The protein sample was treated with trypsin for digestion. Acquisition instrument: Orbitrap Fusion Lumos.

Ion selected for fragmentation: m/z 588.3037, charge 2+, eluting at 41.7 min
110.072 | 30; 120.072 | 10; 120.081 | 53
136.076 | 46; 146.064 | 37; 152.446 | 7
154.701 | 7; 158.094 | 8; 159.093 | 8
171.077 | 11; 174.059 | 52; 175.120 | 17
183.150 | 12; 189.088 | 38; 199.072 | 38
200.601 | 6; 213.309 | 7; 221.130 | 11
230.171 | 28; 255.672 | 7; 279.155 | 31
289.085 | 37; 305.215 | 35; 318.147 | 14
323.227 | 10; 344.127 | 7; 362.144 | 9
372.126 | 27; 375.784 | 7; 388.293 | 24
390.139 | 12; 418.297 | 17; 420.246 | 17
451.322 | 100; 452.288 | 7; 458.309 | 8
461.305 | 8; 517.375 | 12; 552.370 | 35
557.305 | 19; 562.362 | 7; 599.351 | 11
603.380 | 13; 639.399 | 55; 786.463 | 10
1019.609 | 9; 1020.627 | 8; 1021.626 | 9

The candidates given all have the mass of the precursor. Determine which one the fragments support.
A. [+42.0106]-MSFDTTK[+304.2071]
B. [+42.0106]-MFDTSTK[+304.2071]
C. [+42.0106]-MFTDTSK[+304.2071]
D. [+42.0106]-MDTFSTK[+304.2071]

D
For the b and y ions, the match counts are 3 for A, 4 for B, 3 for C and 7 for D.

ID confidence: firm
Identified fragments: 451.322 (y1); 639.399 (y3); 120.081 (imm F); 174.059 (b1); 189.088 (int. ST); 146.064 (a1); 289.085 (b2); 305.215 (intact tag); 552.370 (y2); 372.126 (b3-18); 390.139 (b3); 171.077 (int. ST-18); 786.463 (y4); 362.144 (a3)